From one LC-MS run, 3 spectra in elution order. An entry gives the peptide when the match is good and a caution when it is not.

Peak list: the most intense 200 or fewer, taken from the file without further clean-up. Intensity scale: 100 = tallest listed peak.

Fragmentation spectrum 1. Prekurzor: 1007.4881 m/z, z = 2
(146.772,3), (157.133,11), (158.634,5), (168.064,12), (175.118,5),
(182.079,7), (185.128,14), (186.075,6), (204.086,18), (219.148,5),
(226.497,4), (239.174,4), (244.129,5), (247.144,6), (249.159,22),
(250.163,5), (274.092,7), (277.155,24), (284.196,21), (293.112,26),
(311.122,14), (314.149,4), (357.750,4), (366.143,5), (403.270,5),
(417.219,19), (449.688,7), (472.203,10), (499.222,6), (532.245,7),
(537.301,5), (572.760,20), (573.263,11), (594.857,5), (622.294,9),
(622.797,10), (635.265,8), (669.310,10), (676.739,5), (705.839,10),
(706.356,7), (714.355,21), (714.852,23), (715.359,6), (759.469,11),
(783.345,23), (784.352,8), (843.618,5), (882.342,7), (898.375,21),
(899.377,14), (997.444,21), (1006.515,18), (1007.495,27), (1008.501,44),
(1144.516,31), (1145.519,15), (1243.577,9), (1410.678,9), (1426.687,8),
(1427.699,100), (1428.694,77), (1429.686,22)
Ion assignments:
175.118 y_1
417.219 y_3
532.245 y_4
669.310 y_5
783.345 y_6
898.375 y_7
997.444 y_8
499.222 y_8(2+)
1144.516 y_9
572.760 y_9(2+)
1243.577 y_10
622.294 y_10(2+)
1427.699 y_12
714.355 y_12(2+)
1410.678 y_12-NH3
705.839 y_12-NH3(2+)
157.133 internal-AL-CO
185.128 internal-AL
219.148 internal-VF-CO
247.144 internal-VF
284.196 internal-ALV
573.263 y_9(2+) M+1
622.797 y_10(2+) M+1
714.852 y_12(2+) M+1
715.359 y_12(2+) M+2
784.352 y_6 M+1
899.377 y_7 M+1
1145.519 y_9 M+1
1428.694 y_12 M+1
1429.686 y_12 M+2
Leading candidate: MPSDRALVFVDNHDNQR [highly likely]
Modified residues: none | Precursor mass error: +6.4 ppm | Intensity explained: 62%

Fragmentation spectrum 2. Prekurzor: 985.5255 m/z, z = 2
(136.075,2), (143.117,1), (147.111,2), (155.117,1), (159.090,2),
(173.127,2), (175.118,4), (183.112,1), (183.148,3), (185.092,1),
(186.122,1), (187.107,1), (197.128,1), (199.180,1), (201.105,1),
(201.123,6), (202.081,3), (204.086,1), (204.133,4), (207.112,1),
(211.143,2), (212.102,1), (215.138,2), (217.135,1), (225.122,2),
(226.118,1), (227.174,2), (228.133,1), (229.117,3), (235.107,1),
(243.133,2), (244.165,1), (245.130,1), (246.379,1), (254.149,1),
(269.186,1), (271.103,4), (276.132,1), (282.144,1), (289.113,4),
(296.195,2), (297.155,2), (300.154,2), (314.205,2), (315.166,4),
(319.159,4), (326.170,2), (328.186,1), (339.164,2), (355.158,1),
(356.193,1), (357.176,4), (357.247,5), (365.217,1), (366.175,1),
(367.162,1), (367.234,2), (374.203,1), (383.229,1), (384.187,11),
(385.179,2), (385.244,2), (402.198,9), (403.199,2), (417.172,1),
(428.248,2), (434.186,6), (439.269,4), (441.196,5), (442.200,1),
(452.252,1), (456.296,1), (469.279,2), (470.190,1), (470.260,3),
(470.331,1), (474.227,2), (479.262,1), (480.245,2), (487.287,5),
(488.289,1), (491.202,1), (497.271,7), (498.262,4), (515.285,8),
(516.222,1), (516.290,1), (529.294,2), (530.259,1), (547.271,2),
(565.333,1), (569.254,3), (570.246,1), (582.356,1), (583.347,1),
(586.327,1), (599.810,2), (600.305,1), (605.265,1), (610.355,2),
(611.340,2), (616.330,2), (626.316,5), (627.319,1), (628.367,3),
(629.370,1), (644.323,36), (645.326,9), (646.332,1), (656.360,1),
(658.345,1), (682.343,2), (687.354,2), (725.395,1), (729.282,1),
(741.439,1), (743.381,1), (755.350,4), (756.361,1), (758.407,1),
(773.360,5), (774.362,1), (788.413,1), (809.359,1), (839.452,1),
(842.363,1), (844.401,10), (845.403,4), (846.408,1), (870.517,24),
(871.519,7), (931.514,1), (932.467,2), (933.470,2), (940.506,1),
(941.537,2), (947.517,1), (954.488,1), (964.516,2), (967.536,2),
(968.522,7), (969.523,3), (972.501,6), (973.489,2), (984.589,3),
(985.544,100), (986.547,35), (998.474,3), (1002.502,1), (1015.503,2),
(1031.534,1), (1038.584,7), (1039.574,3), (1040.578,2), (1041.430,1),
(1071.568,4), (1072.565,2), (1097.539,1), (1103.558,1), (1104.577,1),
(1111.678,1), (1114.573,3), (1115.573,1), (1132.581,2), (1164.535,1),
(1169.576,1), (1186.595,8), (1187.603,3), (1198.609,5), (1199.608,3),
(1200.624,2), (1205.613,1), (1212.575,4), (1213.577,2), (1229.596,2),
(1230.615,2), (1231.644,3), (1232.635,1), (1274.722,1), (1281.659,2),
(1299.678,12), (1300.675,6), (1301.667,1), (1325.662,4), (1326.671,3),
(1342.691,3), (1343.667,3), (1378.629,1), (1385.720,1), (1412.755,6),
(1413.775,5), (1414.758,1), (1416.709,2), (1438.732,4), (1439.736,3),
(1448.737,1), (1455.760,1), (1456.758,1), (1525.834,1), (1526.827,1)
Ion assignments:
147.111 y_1
204.133 y_2
319.159 y_3
434.186 y_4
547.271 y_5
644.323 y_6
773.360 y_7
844.401 y_8
1015.503 y_9
1114.573 y_10
1229.596 y_11
1342.691 y_12
1455.760 y_13
201.123 b_2
315.166 b_3
402.198 b_4
515.285 b_5
628.367 b_6
741.439 b_7
186.122 y_2-H2O
187.107 y_2-NH3
626.316 y_6-H2O
755.350 y_7-H2O
998.474 y_9-NH3
1097.539 y_10-NH3
1212.575 y_11-NH3
1325.662 y_12-NH3
1438.732 y_13-NH3
183.112 b_2-H2O
297.155 b_3-H2O
384.187 b_4-H2O
497.271 b_5-H2O
498.262 b_5-NH3
610.355 b_6-H2O
611.340 b_6-NH3
839.452 b_8-NH3
173.127 a_2
374.203 a_4
487.287 a_5
183.148 internal-PI-CO
199.180 internal-LI-CO
202.081 internal-SN
211.143 internal-PI
227.174 internal-LI
229.117 internal-LD
271.103 internal-SNS-H2O
289.113 internal-SNS
296.195 internal-SLI-H2O
314.205 internal-SLI
326.170 internal-PID
328.186 internal-LDV
428.248 internal-NSLI
441.196 internal-PIDD
403.199 b_4 M+1
442.200 internal-PIDD M+1
488.289 a_5 M+1
516.290 b_5 M+1
627.319 y_6-H2O M+1
629.370 b_6 M+1
645.326 y_6 M+1
646.332 y_6 M+2
774.362 y_7 M+1
845.403 y_8 M+1
846.408 y_8 M+2
1115.573 y_10 M+1
1213.577 y_11-NH3 M+1
1326.671 y_12-NH3 M+1
1439.736 y_13-NH3 M+1
1456.758 y_13 M+1
Leading candidate: ISNSLILDVK[Carbamyl]AEPIDDGK [highly likely]
Modified residues: carbamylation on K10 | Precursor mass error: -0.2 ppm | Intensity explained: 37% | Taxon: Homo sapiens

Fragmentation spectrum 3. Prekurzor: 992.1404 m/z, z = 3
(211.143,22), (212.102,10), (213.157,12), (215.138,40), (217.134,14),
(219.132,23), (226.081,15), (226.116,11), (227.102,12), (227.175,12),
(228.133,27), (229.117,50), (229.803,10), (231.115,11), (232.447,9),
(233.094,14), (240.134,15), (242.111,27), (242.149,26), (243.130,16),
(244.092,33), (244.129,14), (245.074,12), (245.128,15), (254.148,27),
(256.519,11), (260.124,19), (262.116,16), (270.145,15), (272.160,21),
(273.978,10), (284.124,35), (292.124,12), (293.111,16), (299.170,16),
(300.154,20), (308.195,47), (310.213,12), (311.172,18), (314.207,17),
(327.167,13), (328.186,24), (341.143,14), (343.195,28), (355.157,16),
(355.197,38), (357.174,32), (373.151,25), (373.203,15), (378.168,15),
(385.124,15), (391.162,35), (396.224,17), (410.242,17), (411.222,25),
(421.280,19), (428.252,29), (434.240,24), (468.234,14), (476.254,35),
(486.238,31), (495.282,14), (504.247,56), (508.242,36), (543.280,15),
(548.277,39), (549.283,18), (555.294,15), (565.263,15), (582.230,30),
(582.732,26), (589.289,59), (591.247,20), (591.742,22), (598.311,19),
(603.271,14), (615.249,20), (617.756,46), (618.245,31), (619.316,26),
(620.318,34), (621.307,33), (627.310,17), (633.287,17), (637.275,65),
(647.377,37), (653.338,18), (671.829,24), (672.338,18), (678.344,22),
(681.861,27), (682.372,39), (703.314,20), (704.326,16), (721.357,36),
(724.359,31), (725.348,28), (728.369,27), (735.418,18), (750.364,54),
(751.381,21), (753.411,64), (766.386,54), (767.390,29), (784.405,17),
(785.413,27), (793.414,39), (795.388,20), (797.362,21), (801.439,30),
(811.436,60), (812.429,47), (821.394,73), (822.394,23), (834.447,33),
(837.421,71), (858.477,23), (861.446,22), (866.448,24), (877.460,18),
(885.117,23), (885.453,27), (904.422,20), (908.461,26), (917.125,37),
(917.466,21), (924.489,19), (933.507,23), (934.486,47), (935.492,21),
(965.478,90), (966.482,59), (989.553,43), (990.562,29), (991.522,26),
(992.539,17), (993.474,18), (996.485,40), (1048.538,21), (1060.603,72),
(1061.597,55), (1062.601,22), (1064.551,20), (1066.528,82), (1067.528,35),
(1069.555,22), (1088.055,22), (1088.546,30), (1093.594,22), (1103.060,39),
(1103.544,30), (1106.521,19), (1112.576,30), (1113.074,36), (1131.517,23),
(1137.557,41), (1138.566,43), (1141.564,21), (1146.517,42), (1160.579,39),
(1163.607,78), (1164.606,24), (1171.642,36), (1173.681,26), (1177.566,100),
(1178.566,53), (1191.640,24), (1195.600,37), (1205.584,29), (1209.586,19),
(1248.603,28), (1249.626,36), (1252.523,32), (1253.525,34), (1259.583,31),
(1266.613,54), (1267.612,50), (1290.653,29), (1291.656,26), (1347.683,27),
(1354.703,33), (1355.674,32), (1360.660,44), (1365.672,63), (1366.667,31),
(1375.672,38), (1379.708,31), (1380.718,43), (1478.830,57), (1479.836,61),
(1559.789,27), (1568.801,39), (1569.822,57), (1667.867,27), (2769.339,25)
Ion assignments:
1069.555 y_9
627.310 y_11(2+)
728.369 y_13(2+)
1667.867 y_15
834.447 y_15(2+)
1160.579 y_22(2+)
Leading candidate: MYSGSQ[Deamidated]APGGIQEIVAMSPELDTYSITK [less likely] or MYSGSQAPGGIQ[Deamidated]EIVAMSPELDTYSITK [less likely] or IQDM[Oxidation]KEC[Carbamidomethyl]PEYTVRQLTIQYQEER via the M+1 peak [less likely]

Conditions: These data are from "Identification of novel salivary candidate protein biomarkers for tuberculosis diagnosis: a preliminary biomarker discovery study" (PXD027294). Sampled organism(s): Homo sapiens. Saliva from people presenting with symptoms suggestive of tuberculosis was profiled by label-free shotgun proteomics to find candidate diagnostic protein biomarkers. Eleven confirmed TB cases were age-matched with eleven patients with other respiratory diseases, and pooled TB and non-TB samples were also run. Salivary proteins methanol/chloroform precipitated, FASP trypsin digestion, C18 desalting; nanoLC C18 (60 min 6-40% acetonitrile gradient) on Q Exactive Orbitrap, top-10 data-dependent acquisition, positive mode. Sample details: material: saliva. The proteins had been digested by trypsin. Acquisition details: instrument Q Exactive, fragmentation HCD.